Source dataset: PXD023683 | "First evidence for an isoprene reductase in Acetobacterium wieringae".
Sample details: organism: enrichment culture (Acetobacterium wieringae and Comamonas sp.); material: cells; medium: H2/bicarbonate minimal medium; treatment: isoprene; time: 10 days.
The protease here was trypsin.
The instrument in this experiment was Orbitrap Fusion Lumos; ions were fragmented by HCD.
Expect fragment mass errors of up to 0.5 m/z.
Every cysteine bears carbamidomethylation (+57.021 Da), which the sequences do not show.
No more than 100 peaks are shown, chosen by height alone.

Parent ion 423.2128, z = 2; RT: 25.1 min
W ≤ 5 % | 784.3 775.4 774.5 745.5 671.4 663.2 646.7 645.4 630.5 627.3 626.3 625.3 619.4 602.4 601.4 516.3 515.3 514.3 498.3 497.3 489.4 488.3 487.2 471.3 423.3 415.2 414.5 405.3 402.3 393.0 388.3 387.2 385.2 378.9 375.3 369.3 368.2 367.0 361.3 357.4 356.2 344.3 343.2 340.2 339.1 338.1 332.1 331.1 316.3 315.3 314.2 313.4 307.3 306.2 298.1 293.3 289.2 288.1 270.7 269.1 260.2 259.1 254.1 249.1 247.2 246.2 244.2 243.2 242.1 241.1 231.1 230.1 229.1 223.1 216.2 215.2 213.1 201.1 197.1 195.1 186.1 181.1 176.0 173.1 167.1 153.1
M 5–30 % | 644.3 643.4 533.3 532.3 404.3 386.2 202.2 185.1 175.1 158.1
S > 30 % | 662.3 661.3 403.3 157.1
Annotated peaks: 175.1 y1 | 403.3 y3 | 532.3 y4 | 661.3 y5 | 774.5 y6 | 185.1 b2 | 386.2 y3-17 | 514.3 y4-18 | 157.1 a2 or y1-18 | 643.4 y5-18 or a6 | 387.2 y3-17 13C | 404.3 y3 13C | 533.3 y4 13C | 662.3 y5 13C | 775.4 y6 13C
Assignment: AIEEPMR
Probability correct: 99%
Competing matches: none close
Chemical formula: C35H60N10O12S
Calculated mass: 844.4113 Da
Precursor error: -0.3 ppm
Bond coverage: 5 of 6
Observed mass: 844.411 Da